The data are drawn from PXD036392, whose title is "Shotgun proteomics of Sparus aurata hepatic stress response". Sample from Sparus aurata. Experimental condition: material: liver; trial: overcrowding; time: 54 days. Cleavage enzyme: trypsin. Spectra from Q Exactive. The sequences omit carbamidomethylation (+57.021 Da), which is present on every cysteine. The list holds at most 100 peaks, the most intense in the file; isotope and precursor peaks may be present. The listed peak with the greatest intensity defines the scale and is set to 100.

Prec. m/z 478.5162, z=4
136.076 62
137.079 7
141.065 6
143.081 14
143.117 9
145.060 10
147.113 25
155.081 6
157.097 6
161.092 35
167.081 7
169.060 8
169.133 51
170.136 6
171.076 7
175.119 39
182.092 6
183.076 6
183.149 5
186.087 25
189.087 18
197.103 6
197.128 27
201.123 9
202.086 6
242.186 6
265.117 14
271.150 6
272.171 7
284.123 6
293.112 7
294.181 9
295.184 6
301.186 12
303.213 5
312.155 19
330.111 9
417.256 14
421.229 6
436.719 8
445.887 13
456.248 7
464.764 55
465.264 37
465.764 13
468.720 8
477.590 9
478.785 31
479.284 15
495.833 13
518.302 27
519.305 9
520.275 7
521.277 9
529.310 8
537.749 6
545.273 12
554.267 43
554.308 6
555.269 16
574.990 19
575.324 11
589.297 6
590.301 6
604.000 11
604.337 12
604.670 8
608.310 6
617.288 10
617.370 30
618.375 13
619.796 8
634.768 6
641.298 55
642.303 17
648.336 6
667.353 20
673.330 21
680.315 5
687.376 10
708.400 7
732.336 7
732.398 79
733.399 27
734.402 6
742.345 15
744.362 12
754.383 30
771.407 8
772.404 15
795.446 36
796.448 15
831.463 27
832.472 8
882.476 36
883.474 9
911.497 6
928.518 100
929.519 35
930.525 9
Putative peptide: TSGGRPADLKPVDVTNKR, probability 99%
Elemental formula: C80H139N27O27
Backbone bonds with an ion: 11 of 17
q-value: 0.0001
Source protein: Caldesmon 1b (A0A671WYI9)
Protein positions: 387-404
Organism: Sparus aurata
Ion assignments:
- 175.12: y1
- 303.21: y2
- 417.26: y3
- 518.30: y4
- 617.37: y5
- 732.40: y6
- 831.46: y7
- 928.52: y8
- 464.76: y8^2
- 574.99: y16^3
- 604.00: y17^3
- 189.09: b2
- 742.35: b8
- 911.50: y8-NH3
- 456.25: y8-NH3^2
- 171.08: b2-H2O
- 161.09: a2
- 271.15: int GGR
- 284.12: int PAD
- 312.16: int PVD
- 465.26: y8^2 M+1
- 465.76: y8^2 M+2
- 519.31: y4 M+1
- 575.32: y16^3 M+1
- 604.34: y17^3 M+1
- 604.67: y17^3 M+2
- 618.38: y5 M+1
- 733.40: y6 M+1
- 734.40: y6 M+2
- 832.47: y7 M+1
- 929.52: y8 M+1
- 930.53: y8 M+2